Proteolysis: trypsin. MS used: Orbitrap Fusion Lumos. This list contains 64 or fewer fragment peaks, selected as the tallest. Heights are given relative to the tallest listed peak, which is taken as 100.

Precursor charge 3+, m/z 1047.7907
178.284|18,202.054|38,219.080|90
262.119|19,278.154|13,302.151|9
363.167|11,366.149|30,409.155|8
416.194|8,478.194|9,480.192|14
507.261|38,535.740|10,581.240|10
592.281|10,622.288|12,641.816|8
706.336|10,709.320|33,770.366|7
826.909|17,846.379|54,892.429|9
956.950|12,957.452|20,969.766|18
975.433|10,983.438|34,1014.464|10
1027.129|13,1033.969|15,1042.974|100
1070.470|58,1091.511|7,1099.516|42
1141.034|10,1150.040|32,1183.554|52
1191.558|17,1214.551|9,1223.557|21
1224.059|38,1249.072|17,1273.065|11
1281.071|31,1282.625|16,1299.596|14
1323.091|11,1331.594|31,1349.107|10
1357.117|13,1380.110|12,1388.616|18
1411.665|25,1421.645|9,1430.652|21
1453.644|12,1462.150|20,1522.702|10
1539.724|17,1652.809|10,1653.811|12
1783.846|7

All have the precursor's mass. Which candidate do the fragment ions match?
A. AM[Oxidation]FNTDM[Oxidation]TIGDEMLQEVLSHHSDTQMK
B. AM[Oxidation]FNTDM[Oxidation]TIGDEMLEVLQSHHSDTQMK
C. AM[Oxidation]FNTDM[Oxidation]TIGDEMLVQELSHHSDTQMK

Candidate A. Totals of matched b and y ions: 34 for A, 28 for B and 30 for C.

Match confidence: 0.99
Fragment ions: 1042.974 -> y18 2+; 219.080 -> b2; 1070.470 -> y9; 846.379 -> y7; 1183.554 -> y10; 1099.516 -> y19 2+; 1224.059 -> y21 2+ isotope; 507.261 -> y4; 983.438 -> y8; 709.320 -> y6; 1150.040 -> y20 2+; 1281.071 -> y22 2+; 1331.594 -> y23 2+; 366.149 -> b3; 1411.665 -> y12; 1223.557 -> y21 2+; 957.452 -> y16 2+ isotope; 1462.150 -> y25 2+; 262.119 -> FN internal; 1388.616 -> y24 2+; 1249.072 -> y22-CH4SO 2+; 1539.724 -> y13; 1191.558 -> y21-CH4SO 2+; 826.909 -> y14 2+; 1282.625 -> y11; 1033.969 -> y18-H2O 2+; 1299.596 -> y23-CH4SO 2+; 480.192 -> b4; 278.154 -> y2; 1380.110 -> y24-NH3 2+; 622.288 -> y5; 956.950 -> y16 2+; 1453.644 -> y25-NH3 2+; 1653.811 -> y14 isotope; 363.167 -> FNT internal; 1323.091 -> y23-NH3 2+; 1141.034 -> y20-H2O 2+; 1014.464 -> y17 2+; 1652.809 -> y14; 1522.702 -> y13-NH3; 592.281 -> y10 2+; 581.240 -> b5; 706.336 -> y12 2+; 535.740 -> y9 2+; 1214.551 -> y21-H2O 2+; 892.429 -> y15 2+; 302.151 -> b3-CH4SO; 478.194 -> FNTD internal; 409.155 -> M[Oxidation]FN internal; 641.816 -> y11 2+; 416.194 -> b4-CH4SO; 770.366 -> y13 2+; 1783.846 -> y15